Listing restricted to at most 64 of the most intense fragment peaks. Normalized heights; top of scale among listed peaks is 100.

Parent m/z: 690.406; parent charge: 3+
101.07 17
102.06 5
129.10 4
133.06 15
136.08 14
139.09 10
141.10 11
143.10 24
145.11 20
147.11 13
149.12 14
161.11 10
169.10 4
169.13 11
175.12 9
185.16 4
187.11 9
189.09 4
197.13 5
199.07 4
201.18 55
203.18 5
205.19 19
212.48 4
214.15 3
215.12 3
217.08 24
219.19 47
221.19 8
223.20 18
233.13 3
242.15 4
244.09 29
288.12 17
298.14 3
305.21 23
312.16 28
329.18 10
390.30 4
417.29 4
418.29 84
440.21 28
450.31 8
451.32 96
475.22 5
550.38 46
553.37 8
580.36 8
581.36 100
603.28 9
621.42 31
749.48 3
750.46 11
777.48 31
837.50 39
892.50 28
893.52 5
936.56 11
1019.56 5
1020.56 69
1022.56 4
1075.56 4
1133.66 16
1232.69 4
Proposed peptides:
  [iTRAQ8plex]-IYPVDQLVSEAVK[iTRAQ8plex] [99%]
Theoretical neutral mass: 2068.2030 Da; Organism: Acanthochromis polyacanthus; Neutral mass: 2068.196 Da
Marked peaks: {"y1": 451.32, "y2": 550.38, "y3": 621.42, "y4": 750.46, "y5": 837.50, "y6": 936.56, "b1": 418.29, "b2": 581.36, "b4": 777.48, "b5": 892.50, "b6": 1020.56, "b7": 1133.66, "b8": 1232.69, "y8-H2O²⁺": 580.36, "a1": 390.30, "a2": 553.37, "a4": 749.48, "VS-H2O internal": 169.10, "PV-CO internal": 169.13, "VS internal": 187.11, "SE-CO internal": 189.09, "PV internal": 197.13, "SE-H2O internal": 199.07, "QL-CO internal": 214.15, "SE internal": 217.08, "QL internal": 242.15, "DQ internal": 244.09, "SEA internal": 288.12, "PVD internal": 312.16, "PVDQ internal": 440.21, "Q immonium": 101.07, "E immonium": 102.06, "Y immonium": 136.08, "tag ion": 305.21}

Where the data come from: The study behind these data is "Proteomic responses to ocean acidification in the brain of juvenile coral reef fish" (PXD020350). Material from Acanthochromis polyacanthus was analysed. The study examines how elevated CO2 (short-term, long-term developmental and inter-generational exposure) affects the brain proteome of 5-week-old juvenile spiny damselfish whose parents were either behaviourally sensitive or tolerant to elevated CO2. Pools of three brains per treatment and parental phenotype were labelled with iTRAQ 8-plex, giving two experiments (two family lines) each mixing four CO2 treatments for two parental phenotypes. enzyme=trypsin. The experiment used Q Exactive HF as its mass spectrometer.